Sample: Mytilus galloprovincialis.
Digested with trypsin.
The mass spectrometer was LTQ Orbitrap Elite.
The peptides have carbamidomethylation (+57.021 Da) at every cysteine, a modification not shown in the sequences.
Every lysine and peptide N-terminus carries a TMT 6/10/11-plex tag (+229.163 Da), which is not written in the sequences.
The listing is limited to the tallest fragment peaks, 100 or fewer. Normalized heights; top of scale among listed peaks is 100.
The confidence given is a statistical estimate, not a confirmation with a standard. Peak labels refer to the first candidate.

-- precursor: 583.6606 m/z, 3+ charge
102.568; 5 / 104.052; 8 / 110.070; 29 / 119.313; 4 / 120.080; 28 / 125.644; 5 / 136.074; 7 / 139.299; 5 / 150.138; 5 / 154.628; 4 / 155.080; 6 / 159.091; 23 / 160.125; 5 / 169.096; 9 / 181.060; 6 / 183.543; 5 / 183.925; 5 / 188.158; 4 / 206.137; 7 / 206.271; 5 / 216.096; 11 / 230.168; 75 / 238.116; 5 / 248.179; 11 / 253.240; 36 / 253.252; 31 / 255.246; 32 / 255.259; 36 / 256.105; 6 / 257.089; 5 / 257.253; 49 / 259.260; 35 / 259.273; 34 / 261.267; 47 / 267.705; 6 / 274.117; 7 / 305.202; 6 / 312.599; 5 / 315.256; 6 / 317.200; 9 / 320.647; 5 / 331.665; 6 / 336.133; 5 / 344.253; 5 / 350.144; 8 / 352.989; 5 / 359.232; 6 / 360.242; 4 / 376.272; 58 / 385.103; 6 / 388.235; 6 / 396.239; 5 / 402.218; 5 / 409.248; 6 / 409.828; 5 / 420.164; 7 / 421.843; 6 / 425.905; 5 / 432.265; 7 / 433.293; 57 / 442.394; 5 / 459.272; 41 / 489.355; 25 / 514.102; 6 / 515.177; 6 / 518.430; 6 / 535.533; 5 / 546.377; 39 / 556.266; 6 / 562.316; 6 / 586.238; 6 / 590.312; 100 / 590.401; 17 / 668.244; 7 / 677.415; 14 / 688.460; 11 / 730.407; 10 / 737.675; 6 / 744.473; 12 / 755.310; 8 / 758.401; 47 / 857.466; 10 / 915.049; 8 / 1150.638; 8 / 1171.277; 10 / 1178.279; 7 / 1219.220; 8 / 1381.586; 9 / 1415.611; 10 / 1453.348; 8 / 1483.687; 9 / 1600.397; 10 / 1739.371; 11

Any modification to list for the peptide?
No, there is none to report.

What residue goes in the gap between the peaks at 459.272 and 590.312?
gap=131.040; residue=methionine (M); residue mass=131.040

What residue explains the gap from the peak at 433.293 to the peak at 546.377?
That is a gap of 113.084, so it matches leucine or isoleucine (L/I) (residue mass 113.084).

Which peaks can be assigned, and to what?
104.052 is imm(M); 230.168 is cleaved tag; 317.200 is b1; 360.242 is a2; 376.272 is y1; 388.235 is b2; 433.293 is y2; 459.272 is b3; 546.377 is y3; 562.316 is a4; 590.312 is b4; 677.415 is y4; 730.407 is a6; 758.401 is b6; 857.466 is b7

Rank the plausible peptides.
SAAMPAVSQMIGK
Reliability: high

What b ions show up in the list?
b1, b2, b3, b4, b6 and b7.

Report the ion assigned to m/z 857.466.
Identity of m/z 857.466: b7 - the first 7 residues (SAAMPAV), charge 1+.